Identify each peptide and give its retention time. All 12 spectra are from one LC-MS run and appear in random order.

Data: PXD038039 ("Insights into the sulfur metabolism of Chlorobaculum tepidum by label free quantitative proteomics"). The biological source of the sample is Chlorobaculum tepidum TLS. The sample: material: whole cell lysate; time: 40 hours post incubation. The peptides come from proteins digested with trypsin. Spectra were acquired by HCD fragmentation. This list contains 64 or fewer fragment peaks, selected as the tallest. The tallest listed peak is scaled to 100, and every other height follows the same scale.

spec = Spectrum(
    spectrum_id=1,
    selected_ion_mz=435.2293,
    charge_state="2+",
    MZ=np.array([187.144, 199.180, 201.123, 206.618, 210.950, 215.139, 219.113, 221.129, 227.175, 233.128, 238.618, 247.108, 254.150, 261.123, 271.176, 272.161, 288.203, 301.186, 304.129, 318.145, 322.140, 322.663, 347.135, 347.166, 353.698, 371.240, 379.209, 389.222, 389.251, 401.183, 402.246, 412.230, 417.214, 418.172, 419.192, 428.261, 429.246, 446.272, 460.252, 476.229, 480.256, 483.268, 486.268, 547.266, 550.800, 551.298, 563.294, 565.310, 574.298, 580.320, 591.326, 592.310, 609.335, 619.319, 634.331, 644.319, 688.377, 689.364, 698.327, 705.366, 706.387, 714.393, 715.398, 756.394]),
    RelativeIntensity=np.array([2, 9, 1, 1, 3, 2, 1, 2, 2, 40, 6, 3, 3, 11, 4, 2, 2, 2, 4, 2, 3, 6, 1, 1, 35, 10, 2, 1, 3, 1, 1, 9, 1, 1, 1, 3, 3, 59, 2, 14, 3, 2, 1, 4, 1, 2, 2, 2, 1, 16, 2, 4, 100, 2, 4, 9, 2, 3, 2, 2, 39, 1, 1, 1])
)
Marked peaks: y(2) +IR (288.203) | y(3) +T (389.251) | y(4) +G (446.272) | y(5) +Y (609.335) | y(6) +P (706.387) | y(6)++ (353.698) | b(2) +YP (261.123) | y(2)-NH3 (271.176) | y(3)-H2O (371.240) | y(4)-H2O (428.261) | y(4)-NH3 (429.246) | y(5)-H2O (591.326) | y(5)-NH3 (592.310) | y(6)-H2O (688.377) | y(6)-NH3 (689.364) | a(2) (233.128) | TI-CO internal (187.144) | TI internal (215.139) | GTI-H2O internal (254.150) | GTI internal (272.161) | YGT-H2O internal (304.129) | PYG internal (318.145) | YGT internal (322.140) | PYGT internal (419.192)
Sequences that fit:
  YPYGTIR 99%
RT: 61.1 min

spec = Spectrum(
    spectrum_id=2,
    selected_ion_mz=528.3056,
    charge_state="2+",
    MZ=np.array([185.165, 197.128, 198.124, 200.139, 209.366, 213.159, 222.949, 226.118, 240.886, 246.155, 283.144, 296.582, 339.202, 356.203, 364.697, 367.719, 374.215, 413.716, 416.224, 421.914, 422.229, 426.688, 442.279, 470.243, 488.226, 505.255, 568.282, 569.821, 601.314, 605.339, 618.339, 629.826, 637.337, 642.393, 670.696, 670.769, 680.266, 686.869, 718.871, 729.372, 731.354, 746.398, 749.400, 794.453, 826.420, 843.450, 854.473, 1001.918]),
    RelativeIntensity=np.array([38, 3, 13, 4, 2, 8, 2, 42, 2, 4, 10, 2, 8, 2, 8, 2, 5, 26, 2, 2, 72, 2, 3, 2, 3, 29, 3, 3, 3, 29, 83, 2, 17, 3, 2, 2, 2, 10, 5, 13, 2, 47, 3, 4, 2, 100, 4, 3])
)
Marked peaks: y(2) +AR (246.155) | y(3) +Q (374.215) | y(4) +M (505.255) | y(5) +L (618.339) | y(6) +Q (746.398) | y(7) +P (843.450) | y(7)++ (422.229) | b(2) +VL (213.159) | y(3)-H2O (356.203) | y(4)-NH3 (488.226) | y(5)-NH3 (601.314) | y(6)-NH3 (729.372) | y(7)-NH3 (826.420) | y(7)-NH3++ (413.716) | a(2) (185.165) | PQ-CO internal (198.124) | PQ internal (226.118) | LPQ internal (339.202) | PQLM internal (470.243)
Sequences that fit:
  VLPQLMQAR 99%
RT: 97.8 min

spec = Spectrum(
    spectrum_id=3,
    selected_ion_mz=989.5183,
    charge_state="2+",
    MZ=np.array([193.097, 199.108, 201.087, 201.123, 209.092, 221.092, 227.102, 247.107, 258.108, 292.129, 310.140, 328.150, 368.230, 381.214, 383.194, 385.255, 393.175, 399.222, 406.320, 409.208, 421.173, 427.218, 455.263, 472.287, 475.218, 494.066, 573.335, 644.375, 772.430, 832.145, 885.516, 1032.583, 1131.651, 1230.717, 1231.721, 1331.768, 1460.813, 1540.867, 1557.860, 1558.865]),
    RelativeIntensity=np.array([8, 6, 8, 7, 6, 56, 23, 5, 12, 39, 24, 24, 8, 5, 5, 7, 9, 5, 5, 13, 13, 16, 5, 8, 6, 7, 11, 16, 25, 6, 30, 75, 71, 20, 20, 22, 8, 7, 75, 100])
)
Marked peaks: y(3) +PLR (385.255) | y(4) +S (472.287) | y(5) +T (573.335) | y(6) +A (644.375) | y(7) +Q (772.430) | y(8) +L (885.516) | y(9) +F (1032.583) | y(10) +V (1131.651) | y(11) +V (1230.717) | y(12) +T (1331.768) | y(13) +E (1460.813) | y(14) +P (1557.860) | b(2) +YG (221.092) | b(3) +A (292.129) | b(4) +E (421.173) | y(3)-NH3 (368.230) | y(4)-NH3 (455.263) | a(2) (193.097) | a(4) (393.175) | EP-CO internal (199.108) | AE internal (201.087) | TV internal (201.123) | EP-H2O internal (209.092) | EP internal (227.102) | GAE internal (258.108) | PET-H2O internal (310.140) | PET internal (328.150) | TSPL internal (399.222) | PETV internal (427.218) | y(11) 13C (1231.721) | y(14) 13C (1558.865)
Sequences that fit:
  YGAEPETVVFLQATSPLR 99%
RT: 153.5 min

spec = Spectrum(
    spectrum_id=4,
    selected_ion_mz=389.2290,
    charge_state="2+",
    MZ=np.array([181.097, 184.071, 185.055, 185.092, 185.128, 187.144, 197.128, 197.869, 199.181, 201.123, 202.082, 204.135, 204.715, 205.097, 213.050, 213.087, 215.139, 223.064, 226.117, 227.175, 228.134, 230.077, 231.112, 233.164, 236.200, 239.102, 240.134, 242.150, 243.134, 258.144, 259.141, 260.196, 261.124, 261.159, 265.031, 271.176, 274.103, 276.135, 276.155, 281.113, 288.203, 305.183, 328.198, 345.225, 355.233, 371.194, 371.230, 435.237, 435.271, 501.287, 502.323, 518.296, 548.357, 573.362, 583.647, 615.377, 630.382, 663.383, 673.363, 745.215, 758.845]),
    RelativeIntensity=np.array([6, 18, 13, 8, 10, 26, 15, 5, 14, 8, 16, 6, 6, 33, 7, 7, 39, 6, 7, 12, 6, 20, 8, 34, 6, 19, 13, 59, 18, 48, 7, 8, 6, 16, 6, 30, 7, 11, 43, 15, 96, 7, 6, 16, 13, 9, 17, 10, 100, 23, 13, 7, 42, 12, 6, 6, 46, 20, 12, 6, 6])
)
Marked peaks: y(2) +EK (276.155) | y(4) +LL (502.323) | y(5) +A (573.362) | y(6) +G (630.382) | b(2) +FG (205.097) | b(3) +A (276.135) | y(2)-H2O (258.144) | y(3)-H2O (371.230)
Sequences that fit:
  FGALLEK 95%
RT: 87.2 min

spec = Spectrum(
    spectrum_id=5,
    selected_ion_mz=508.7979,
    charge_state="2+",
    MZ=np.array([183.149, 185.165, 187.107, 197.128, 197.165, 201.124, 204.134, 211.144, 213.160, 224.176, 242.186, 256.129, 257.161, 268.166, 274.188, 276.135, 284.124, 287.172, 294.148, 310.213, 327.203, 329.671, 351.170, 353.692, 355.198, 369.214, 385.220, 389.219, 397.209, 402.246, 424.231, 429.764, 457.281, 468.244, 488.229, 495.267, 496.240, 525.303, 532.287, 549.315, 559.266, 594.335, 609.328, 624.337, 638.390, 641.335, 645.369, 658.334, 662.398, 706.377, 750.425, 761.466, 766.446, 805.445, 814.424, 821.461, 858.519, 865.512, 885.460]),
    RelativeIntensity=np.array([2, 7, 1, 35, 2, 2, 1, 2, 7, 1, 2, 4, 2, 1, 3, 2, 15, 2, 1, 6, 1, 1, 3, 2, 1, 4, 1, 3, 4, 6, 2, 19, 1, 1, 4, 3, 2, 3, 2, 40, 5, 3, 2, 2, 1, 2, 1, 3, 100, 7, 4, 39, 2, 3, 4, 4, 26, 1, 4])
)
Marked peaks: y(2) +VR (274.188) | y(3) +Q (402.246) | y(4) +F (549.315) | y(5) +I (662.398) | y(6) +V (761.466) | y(7) +P (858.519) | y(7)++ (429.764) | b(3) +SAP (256.129) | b(4) +V (355.198) | y(2)-NH3 (257.161) | y(3)-NH3 (385.220) | y(4)-NH3 (532.287) | y(5)-NH3 (645.369) | a(4) (327.203) | VI-CO internal (185.165) | PV internal (197.128) | VI internal (213.160) | APV internal (268.166) | FQ internal (276.135) | PVI internal (310.213) | IFQ internal (389.219) | PVIF internal (457.281)
Sequences that fit:
  SAPVIFQVR 99%
Apparently also in the isolation window: KLPADIAGVVAHGM(ox)K (3+), giving b(2) (242.186) | y(2) (294.148) | y(3) (351.170) | y(4) (488.229) | b(5) (525.303) | y(5) (559.266) | b(6) (638.390) | y(6) (658.334) | b(8) (766.446) | y(8) (814.424) | b(9) (865.512) | y(9) (885.460)
RT: 107.3 min

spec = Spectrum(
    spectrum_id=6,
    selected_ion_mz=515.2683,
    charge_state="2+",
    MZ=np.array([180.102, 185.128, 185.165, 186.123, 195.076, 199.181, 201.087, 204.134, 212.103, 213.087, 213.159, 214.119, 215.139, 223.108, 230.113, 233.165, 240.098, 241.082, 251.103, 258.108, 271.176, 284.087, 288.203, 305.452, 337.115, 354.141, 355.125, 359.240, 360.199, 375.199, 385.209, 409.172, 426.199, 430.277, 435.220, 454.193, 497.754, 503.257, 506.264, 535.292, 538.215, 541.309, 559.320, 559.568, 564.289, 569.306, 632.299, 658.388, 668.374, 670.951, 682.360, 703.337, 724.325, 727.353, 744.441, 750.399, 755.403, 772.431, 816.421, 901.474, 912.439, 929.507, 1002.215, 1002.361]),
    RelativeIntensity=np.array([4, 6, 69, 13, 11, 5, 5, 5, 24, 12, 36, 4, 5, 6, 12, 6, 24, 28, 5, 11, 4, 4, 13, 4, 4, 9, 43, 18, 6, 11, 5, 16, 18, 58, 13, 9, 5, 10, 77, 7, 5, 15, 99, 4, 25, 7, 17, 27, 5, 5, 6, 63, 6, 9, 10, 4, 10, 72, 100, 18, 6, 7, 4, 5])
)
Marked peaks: y(2) +LR (288.203) | y(3) +A (359.240) | y(4) +A (430.277) | y(5) +E (559.320) | y(6) +V (658.388) | y(7) +N (772.431) | y(8) +E (901.474) | b(2) +QE (258.108) | y(2)-NH3 (271.176) | y(5)-H2O (541.309) | y(7)-NH3 (755.403) | b(2)-H2O (240.098) | b(2)-NH3 (241.082) | b(3)-H2O (354.141) | b(3)-NH3 (355.125) | b(4)-NH3 (454.193) | b(7)-H2O (724.325) | a(2) (230.113) | parent-H2O++ (506.264) | AL internal (185.128) | NV-CO internal (186.123) | EA internal (201.087) | NV internal (214.119) | EAAL internal (385.209)
Sequences that fit:
  QENVEAALR 99%
Apparently also in the isolation window: VIIAEQAER (2+), giving b(2) (213.159) | y(3) (375.199) | y(4) (503.257) | y(5) (632.299) | y(6) (703.337) | y(7) (816.421) | y(8) (929.507)
RT: 60.5 min

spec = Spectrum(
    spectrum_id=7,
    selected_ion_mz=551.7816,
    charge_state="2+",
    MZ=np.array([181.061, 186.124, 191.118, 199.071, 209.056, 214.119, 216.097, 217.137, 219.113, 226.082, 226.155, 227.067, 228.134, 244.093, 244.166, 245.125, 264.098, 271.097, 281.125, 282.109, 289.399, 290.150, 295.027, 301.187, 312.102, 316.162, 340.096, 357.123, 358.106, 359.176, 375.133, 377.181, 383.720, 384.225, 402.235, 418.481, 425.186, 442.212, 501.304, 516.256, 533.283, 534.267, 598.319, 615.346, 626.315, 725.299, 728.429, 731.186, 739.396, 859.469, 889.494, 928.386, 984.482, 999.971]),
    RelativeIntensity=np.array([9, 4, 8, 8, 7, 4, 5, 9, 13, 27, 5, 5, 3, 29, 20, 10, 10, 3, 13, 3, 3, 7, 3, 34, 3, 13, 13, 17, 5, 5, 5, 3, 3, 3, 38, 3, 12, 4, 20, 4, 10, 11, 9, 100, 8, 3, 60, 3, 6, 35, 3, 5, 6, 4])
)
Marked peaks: y(2) +PK (244.166) | y(3) +G (301.187) | y(4) +T (402.235) | y(5) +V (501.304) | y(6) +N (615.346) | y(7) +I (728.429) | y(8) +M (859.469) | b(2) +EN (244.093) | b(3) +M (375.133) | y(2)-H2O (226.155) | y(4)-H2O (384.225) | y(6)-NH3 (598.319) | b(2)-H2O (226.082) | b(2)-NH3 (227.067) | b(3)-H2O (357.123) | b(3)-NH3 (358.106) | a(2) (216.097) | NV-CO internal (186.124) | NV internal (214.119) | IN internal (228.134) | NMI internal (359.176)
Sequences that fit:
  ENMINVTGPK 99%
RT: 73.6 min

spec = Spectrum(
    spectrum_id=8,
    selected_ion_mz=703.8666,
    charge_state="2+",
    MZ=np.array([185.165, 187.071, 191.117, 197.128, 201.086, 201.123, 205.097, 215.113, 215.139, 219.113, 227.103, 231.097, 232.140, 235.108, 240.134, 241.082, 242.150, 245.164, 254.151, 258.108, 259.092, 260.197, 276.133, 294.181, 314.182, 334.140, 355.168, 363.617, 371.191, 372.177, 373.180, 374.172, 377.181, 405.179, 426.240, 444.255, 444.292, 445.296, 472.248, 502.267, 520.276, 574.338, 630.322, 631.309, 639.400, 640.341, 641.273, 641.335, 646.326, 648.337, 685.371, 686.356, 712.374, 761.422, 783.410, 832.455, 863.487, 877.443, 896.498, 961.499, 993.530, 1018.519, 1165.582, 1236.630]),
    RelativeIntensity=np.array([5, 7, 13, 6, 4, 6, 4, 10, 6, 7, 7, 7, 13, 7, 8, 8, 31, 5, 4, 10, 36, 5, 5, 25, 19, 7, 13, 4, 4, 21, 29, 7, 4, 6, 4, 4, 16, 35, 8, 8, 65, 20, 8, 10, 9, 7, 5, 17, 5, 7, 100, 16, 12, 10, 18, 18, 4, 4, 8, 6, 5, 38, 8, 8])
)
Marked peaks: y(2) +FK (294.181) | y(4) +PE (520.276) | y(5) +Q (648.337) | y(6) +L (761.422) | y(7) +A (832.455) | y(8) +E (961.499) | y(9) +G (1018.519) | y(10) +F (1165.582) | y(11) +A (1236.630) | b(3) +AVA (242.150) | b(7) (646.326) | y(4)-H2O (502.267) | y(5)-H2O (630.322) | y(5)-NH3 (631.309) | y(8)-H2O++ (472.248) | GEA internal (258.108) | AFG internal (276.133) | FGE internal (334.140) | GEAL internal (371.191) | PEF internal (374.172) | AFGE internal (405.179)
Sequences that fit:
  AVAFGEALQPEFK 99%
RT: 124.3 min

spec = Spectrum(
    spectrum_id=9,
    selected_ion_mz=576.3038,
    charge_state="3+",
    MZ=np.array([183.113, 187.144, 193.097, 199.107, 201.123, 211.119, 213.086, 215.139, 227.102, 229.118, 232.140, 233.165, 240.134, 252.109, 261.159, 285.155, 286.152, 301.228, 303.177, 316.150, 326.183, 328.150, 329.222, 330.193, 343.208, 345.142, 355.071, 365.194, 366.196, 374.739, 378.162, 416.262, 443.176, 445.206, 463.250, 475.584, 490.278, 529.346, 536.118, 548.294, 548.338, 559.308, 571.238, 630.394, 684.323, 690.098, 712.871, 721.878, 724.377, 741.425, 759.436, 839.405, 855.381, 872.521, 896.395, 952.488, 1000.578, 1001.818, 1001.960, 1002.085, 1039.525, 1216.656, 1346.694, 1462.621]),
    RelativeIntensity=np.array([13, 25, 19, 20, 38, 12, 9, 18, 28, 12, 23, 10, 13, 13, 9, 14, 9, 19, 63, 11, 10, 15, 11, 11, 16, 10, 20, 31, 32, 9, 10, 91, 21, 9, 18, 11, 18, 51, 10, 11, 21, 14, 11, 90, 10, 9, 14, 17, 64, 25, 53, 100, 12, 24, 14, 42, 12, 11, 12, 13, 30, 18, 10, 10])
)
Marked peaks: y(2) +GR (232.140) | y(3) +A (303.177) | y(4) +I (416.262) | y(5) +L (529.346) | y(6) +T (630.394) | y(7) +E (759.436) | y(8) +L (872.521) | y(9) +Q (1000.578) | y(11) +TD (1216.656) | y(13)++ +PE (721.878) | b(3) +GNL (285.155) | b(8) (855.381) | y(3)-NH3 (286.152) | y(7)-H2O (741.425) | y(13)-H2O++ (712.871) | PET internal (328.150) | TDQ internal (345.142) | PETD internal (443.176) | PETDQ internal (571.238) | PETDQL internal (684.323)
Sequences that fit:
  GNLPETDQLETLIAGR 99%
Apparently also in the isolation window: LSIDFSFPAR (2+), giving b(2) (201.123) | y(3) (343.208) | y(4) (490.278) | y(6) (724.377) | y(7) (839.405) | y(8) (952.488) | y(9) (1039.525)
RT: 141.7 min

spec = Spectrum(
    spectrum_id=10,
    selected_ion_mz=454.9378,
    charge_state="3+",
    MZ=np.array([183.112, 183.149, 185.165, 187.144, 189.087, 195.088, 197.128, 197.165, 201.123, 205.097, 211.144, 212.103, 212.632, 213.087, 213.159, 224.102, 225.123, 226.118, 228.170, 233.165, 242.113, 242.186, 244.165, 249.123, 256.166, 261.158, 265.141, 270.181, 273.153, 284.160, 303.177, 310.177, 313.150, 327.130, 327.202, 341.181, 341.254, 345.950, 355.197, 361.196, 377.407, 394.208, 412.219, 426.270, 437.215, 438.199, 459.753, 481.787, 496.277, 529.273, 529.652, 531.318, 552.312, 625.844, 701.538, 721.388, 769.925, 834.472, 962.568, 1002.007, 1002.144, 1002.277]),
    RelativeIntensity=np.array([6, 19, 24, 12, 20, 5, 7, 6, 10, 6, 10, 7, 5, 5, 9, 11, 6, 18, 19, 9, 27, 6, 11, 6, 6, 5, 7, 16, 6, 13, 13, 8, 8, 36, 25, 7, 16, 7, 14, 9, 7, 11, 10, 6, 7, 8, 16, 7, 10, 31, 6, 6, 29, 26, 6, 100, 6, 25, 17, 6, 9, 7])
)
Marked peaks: y(2) +YK (310.177) | y(4) +SV (496.277) | y(6) +PQ (721.388) | y(6)++ (361.196) | y(7) +I (834.472) | y(8) +K (962.568) | y(8)++ (481.787) | y(9)++ +V (531.318) | b(2) +ST (189.087) | b(3)-H2O (284.160) | b(5)-H2O++ (256.166) | PQS internal (313.150) | IVK internal (341.254) | PQSV internal (412.219)
Sequences that fit:
  STIVKIPQSVYK 99%
RT: 95.8 min

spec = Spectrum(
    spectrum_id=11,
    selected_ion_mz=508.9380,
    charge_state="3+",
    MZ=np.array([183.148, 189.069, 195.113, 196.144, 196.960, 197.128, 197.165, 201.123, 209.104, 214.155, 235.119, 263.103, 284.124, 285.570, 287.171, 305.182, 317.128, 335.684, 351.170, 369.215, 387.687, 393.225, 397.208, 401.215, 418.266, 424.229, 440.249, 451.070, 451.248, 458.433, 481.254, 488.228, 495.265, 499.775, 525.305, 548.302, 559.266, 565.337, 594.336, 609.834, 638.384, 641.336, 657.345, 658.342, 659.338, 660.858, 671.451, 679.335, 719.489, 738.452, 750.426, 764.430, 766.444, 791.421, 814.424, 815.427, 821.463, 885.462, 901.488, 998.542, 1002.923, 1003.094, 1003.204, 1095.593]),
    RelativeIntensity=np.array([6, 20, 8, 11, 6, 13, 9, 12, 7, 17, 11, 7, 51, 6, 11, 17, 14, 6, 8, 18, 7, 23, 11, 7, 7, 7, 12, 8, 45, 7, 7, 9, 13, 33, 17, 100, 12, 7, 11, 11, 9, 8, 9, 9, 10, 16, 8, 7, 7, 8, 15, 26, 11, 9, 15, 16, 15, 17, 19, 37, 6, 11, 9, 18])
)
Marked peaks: y(3) +GTK (305.182) | y(4) +I (418.266) | y(5) +F (565.337) | y(7) +AQ (764.430) | y(8) +H (901.488) | y(8)++ (451.248) | y(9) +P (998.542) | y(9)++ (499.775) | y(10) +P (1095.593) | y(10)++ (548.302) | b(2) +GM (189.069) | b(3) +Q (317.128) | y(3)-H2O (287.171) | y(4)-NH3++ (201.123)
Sequences that fit:
  GMQLPPHAQFIGTK 99%
Apparently also in the isolation window: KLPADIAGVVAHGM(ox)K (3+), giving y(3) (351.170) | y(4) (488.228) | b(5) (525.305) | y(5) (559.266) | b(6) (638.384) | b(8) (766.444) | y(8) (814.424) | y(9) (885.462)
RT: 104.3 min

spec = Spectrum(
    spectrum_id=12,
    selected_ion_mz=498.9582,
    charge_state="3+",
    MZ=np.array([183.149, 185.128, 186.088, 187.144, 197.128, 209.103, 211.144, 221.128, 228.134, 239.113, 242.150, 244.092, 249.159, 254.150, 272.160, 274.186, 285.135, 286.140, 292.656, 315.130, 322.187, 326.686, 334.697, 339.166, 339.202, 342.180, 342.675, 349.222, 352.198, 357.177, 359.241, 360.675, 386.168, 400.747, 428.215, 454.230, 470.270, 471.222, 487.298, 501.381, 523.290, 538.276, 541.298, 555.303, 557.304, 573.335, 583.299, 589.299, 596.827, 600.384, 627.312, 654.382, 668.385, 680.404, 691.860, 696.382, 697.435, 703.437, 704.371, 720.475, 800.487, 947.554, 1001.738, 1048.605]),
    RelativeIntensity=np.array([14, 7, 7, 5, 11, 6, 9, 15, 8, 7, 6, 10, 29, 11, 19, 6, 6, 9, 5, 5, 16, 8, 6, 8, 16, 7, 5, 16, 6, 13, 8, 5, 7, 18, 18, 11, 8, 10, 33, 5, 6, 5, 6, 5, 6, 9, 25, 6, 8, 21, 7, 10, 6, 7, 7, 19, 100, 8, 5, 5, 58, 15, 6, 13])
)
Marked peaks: y(3)++ +LLK (187.144) | y(4) +K (501.381) | y(6) +SD (703.437) | y(7) +P (800.487) | y(7)++ (400.747) | y(8) +F (947.554) | y(9) +T (1048.605) | a(2) (249.159)
Sequences that fit:
  IYGITFPSDKLLK 95%
Apparently also in the isolation window: LAHFNITPLQIAR (3+), giving b(2) (185.128) | b(3) (322.187) | y(3) (359.241) | y(4) (487.298) | b(5) (583.299) | y(5) (600.384) | b(6) (696.382) | y(6) (697.435)
RT: 141.1 min